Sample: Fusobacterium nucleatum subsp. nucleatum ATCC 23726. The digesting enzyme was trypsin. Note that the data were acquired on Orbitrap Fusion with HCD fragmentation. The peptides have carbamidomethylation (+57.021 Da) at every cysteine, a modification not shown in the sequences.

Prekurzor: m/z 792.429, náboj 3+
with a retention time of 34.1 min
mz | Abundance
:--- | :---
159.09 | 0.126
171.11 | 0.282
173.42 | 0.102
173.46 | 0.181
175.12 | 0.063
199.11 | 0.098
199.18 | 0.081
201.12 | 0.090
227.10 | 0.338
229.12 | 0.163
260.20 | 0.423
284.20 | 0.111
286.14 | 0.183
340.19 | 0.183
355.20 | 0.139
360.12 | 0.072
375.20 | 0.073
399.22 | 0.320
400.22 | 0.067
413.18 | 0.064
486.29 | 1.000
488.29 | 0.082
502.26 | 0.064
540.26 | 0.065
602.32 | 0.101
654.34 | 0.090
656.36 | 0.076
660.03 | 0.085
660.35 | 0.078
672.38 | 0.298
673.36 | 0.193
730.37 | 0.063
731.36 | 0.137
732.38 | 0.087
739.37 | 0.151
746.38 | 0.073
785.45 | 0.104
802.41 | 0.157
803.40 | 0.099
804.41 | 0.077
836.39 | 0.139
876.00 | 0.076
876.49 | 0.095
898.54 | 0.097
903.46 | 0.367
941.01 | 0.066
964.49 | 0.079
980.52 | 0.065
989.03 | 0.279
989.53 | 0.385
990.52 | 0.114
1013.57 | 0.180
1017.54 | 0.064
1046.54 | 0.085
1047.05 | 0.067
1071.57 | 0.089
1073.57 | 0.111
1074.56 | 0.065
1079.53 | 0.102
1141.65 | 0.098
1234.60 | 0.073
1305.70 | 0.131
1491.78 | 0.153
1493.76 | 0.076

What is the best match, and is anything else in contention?
LGLDPEKFNGYKDLLWPELK [99%]

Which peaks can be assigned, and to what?
m/z 486.29: y4
m/z 260.20: y2
m/z 989.53: y16++ iso1
m/z 227.10: int. PE
m/z 399.22: b4
m/z 672.38: y5
m/z 171.11: b2
m/z 989.03: y16++
m/z 286.14: int. GLD
m/z 340.19: int. PEL
m/z 1013.57: y8
m/z 229.12: int. LD
m/z 739.37: b13++
m/z 355.20: int. PEK
m/z 159.09: imm(W)
m/z 284.20: b3
m/z 785.45: y6
m/z 199.11: int. PE-CO
m/z 1141.65: y9
m/z 898.54: y7
m/z 201.12: int. LD-CO
m/z 1046.54: y17++
m/z 876.00: y14++
m/z 1234.60: b11
m/z 980.52: y16-NH3++
m/z 502.26: int. PEKF
m/z 413.18: int. WPE
m/z 730.37: b13-H2O++